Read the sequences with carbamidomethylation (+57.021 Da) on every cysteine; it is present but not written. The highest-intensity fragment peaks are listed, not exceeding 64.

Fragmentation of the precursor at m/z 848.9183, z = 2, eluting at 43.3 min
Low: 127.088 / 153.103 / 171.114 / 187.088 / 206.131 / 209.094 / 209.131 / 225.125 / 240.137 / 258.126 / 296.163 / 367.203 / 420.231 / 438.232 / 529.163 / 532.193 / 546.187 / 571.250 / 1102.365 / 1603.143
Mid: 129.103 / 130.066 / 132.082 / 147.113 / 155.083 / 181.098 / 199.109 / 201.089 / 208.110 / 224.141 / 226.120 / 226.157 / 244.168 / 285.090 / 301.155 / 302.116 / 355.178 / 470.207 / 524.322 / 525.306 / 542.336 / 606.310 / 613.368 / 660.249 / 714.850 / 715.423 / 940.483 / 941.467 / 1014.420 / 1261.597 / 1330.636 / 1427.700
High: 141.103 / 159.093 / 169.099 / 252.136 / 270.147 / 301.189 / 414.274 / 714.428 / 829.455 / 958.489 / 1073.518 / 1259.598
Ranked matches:
  APTPAWDEDTAQIGPK, probability 99%
Modified residues: none
Formula: C75H113N19O26
Error: +6.9 ppm
Matched intensity: 86%
Observed mass: 1695.822 Da
Order not shown by the fragments: A1-P2
Fragment matches:
147.113,y1
244.168,y2
301.189,y3
414.274,y4
542.336,y5
613.368,y6
714.428,y7
829.455,y8
958.489,y9
1073.518,y10
1259.598,y11
1330.636,y12
1427.700,y13
169.099,b2
270.147,b3
367.203,b4
438.232,b5
129.103,y1-H2O
226.157,y2-H2O
525.306,y5-NH3
940.483,y9-H2O
941.467,y9-NH3
252.136,b3-H2O
420.231,b5-H2O
606.310,b6-H2O
141.103,a2
127.088,internal GP-CO
155.083,internal GP
171.114,internal IG
181.098,internal PT-H2O
199.109,internal PT
258.126,internal AW
296.163,internal PTP
301.155,internal TAQ
302.116,internal WD
355.178,internal PAW
470.207,internal PAWD
546.187,internal WDED
159.093,imm W

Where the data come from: Sample species: Homo sapiens. Fragmentation by HCD.